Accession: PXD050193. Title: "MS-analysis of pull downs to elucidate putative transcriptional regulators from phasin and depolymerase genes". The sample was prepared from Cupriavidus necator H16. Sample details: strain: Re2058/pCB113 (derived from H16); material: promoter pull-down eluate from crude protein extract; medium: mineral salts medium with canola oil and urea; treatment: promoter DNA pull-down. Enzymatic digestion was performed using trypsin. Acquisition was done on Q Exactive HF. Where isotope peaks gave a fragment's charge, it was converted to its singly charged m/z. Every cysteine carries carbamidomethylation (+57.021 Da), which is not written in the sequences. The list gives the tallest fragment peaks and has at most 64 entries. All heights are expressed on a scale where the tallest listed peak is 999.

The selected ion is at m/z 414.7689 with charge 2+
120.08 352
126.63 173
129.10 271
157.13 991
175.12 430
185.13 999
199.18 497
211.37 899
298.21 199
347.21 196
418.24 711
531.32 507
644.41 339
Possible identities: {"LALLAATR": "50%", "IALLAATR": "50%"}
The sequence fits with Ile and with Leu.
Measured neutral mass: 827.523 Da
Marked peaks for the leading candidate: 157.13 = a2, 175.12 = y1, 185.13 = b2, 298.21 = b3, 347.21 = y3, 418.24 = y4, 531.32 = y5, 644.41 = y6